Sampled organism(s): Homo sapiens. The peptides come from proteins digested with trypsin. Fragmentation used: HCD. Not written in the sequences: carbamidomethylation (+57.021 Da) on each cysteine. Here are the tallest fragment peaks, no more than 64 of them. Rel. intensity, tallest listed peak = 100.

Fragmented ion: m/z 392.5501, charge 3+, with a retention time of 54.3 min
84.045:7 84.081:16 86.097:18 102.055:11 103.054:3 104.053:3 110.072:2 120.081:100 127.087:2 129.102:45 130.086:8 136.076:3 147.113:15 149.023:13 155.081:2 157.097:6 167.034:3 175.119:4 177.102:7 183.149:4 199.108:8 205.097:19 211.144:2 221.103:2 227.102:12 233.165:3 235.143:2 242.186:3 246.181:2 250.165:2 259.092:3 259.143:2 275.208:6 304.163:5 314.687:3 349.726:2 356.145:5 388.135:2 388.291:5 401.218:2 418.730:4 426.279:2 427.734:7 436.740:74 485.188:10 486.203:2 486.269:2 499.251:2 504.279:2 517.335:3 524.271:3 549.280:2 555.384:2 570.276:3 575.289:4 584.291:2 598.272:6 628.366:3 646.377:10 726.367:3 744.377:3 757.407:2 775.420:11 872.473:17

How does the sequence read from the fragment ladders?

The neutral mass is 1174.628 Da for the 3+ precursor at m/z 392.5501.

Series: y; read from: C-terminus; start: water plus a proton (19.018):
y1 147.113: +128.095 = K
y2 275.208: +128.095 = K
y3 388.291: +113.083 = L/I
y4 517.335: +129.044 = E
y5 646.377: +129.042 = E
y6 775.420: +129.043 = E
y7 872.473: +97.053 = P
Step from the last y ion to MH+: 303.16 = a gap consistent with F + R

b series from the N-terminal end, starting value H+ (1.007):
b2 205.097: +204.090 = a gap consistent with F + G
b3 304.163: +99.066 = V
b4 401.218: +97.055 = P

Result: <gap 204.090>VPEEELKK, incomplete where a mass is shown. Any L could be I.

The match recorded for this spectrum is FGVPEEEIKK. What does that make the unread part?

204.090: FG, 204.090 by calculation
The peptide's calculated mass is 1174.623 Da.

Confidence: 0.99
Ions assigned: {"y1": 147.113, "y2": 275.208, "y3": 388.291, "y4": 517.335, "y5": 646.377, "y6": 775.420, "y7": 872.473, "y7 2+": 436.740, "y8 2+": 486.269, "b2": 205.097, "b3": 304.163, "b4": 401.218, "y1-H2O": 129.102, "y1-NH3": 130.086, "y4-H2O 2+": 250.165, "y5-H2O": 628.366, "y5-H2O 2+": 314.687, "y6-H2O": 757.407, "y7-H2O 2+": 427.734, "a2": 177.102, "int. GV": 157.097, "int. PE-CO": 199.108, "int. PE": 227.102, "int. IK": 242.186, "int. EE": 259.092, "int. PEE": 356.145, "int. EEE": 388.135, "int. PEEE": 485.188, "int. PEEEI": 598.272, "int. PEEEIK": 726.367, "immonium E-H2O": 84.045, "immonium K-NH3": 84.081, "immonium L/I": 86.097, "immonium E": 102.055, "immonium F": 120.081}